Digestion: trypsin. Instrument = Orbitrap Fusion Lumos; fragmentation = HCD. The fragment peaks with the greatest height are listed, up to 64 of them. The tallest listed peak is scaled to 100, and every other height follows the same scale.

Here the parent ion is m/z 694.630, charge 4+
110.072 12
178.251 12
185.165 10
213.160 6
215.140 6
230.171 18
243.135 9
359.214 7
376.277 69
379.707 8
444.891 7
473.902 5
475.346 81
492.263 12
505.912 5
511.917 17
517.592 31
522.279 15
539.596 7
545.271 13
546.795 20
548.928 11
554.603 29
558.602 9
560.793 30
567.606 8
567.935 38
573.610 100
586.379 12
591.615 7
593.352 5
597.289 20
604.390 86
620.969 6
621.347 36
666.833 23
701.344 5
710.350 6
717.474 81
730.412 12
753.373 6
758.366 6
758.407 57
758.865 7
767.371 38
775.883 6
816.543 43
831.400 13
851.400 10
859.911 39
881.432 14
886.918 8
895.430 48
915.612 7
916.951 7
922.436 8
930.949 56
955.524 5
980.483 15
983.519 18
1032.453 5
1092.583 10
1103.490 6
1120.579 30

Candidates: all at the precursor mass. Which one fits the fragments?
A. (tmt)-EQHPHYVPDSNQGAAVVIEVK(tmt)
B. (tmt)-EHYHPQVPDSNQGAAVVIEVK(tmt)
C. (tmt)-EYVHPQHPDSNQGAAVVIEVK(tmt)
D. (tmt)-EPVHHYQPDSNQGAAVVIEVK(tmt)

(tmt)-EYVHPQHPDSNQGAAVVIEVK(tmt), listed as C. Matched b and y ion counts: 24 for A, 24 for B, 30 for C and 24 for D.

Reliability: 99%
Peak annotations: imm(H) 110.072 | VI-CO internal 185.165 | VI internal 213.160 | IE-CO internal 215.140 | tag ion 230.171 | IE internal 243.135 | b1+ 359.214 | y1+ 376.277 | b4++ 379.707 | b9+++ 444.891 | b10+++ 473.902 | y2+ 475.346 | b6++ 492.263 | b11+++ 511.917 | b2+ 522.279 | b12+++ 554.603 | b7++ 560.793 | b13+++ 573.610 | y3-H2O+ 586.379 | a3+ 593.352 | b14+++ 597.289 | y3+ 604.390 | b15+++ 620.969 | b3+ 621.347 | b9++ 666.833 | b10-H2O++ 701.344 | b10++ 710.350 | y4+ 717.474 | a4+ 730.412 | b11-H2O++ 758.366 | b4+ 758.407 | b11-NH3++ 758.865 | b11++ 767.371 | y5+ 816.543 | b12++ 831.400 | b13-NH3++ 851.400 | b13++ 859.911 | b14-NH3++ 886.918 | b14++ 895.430 | y6+ 915.612 | b15-NH3++ 922.436 | b15++ 930.949 | a6+ 955.524 | b16++ 980.483 | b6+ 983.519 | a7+ 1092.583 | b7+ 1120.579